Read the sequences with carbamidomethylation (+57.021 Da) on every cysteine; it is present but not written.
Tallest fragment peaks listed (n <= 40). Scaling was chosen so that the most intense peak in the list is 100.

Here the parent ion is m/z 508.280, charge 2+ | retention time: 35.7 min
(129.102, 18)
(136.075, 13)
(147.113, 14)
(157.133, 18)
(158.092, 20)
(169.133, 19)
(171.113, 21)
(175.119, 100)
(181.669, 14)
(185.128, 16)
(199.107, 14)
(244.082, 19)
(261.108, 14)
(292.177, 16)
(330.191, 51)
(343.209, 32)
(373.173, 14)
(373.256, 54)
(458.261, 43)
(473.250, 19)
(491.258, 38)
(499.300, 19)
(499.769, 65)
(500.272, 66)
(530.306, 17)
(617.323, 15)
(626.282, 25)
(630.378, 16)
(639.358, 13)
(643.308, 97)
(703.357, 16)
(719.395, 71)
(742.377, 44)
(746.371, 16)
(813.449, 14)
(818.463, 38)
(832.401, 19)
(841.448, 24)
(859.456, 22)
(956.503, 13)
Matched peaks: 175.119 is y1 +R, 373.256 is y3 +VV, 617.323 is y5 +ED, 746.371 is y6 +E, 859.456 is y7 +I, 643.308 is b5, 742.377 is b6 +V, 841.448 is b7 +V, 158.092 is y1-NH3, 626.282 is b5-NH3, 813.449 is a7, 499.769 is parent-NH3++, 500.272 is parent-NH3++ M+1
Shortlist:
1. RIEEDVVR 99%
Formula: C42H74N14O15
Calculated monoisotopic mass: 1014.5458 Da
Bond coverage: 6 of 7
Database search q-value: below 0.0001
From protein: Shikimate kinase (aroK, P9WPY3)
Location: 59-66
Species: Mycobacterium tuberculosis
Observed mass: 1014.545 Da
Probable second peptide in the scan: IAEGM[Oxidation]GVPAR/2 at m/z 508.76, with 185.128 is b2, 343.209 is y3, 499.300 is y5, 703.357 is y7, 832.401 is y8

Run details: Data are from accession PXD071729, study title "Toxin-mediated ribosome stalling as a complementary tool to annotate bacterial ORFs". Sample origin: Mycobacterium tuberculosis H37Rv. The digesting enzyme was trypsin. Analysis was carried out on Orbitrap Eclipse.